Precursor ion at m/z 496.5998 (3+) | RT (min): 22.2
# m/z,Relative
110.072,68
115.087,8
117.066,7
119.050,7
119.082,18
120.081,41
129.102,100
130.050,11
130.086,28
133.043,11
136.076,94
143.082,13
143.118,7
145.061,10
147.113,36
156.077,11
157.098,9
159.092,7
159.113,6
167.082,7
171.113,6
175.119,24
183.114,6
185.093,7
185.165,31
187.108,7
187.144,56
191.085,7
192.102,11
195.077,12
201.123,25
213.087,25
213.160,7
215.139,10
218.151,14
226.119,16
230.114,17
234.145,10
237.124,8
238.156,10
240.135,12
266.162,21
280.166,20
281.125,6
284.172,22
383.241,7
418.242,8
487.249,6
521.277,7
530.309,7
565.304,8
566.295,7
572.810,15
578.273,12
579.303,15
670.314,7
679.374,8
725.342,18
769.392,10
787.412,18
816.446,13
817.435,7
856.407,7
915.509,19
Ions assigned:
y1 +K 147.113
y2 +H 284.172
y3 +V 383.241
y4 +F 530.309
y6 +EQ 787.412
y7 +K 915.509
y9(2+) +TQ 572.810
b1 +[+42.0106]-S 130.050
y1-H2O 129.102
y1-NH3 130.086
y2-H2O 266.162
b2-H2O 213.087
TQKE internal 487.249
immonium H 110.072
immonium F 120.081
Leading candidate: [+42.0106]-STITQKEQFVHK (high, 99%)
Modified residues: acetylation on the N-terminus
Chemical formula: C66H106N18O21
Calculated monoisotopic mass: 1486.7780 Da
Precursor mass error: -0.3 ppm
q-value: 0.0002
Species: Elysia crispata
Neutral mass: 1486.778 Da

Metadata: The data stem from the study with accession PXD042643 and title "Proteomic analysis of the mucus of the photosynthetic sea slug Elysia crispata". Material from Elysia crispata was analysed. The study characterises the protein composition of mucus secreted by the photosynthetic sea slug Elysia crispata. Mucus was collected from laboratory-reared adults as three pooled samples (seven animals each) to assess sampling reproducibility and annotate mucus protein functions. The protein sample was treated with trypsin for digestion. The peptide ions were fragmented by HCD; the mass spectrometer was Q Exactive.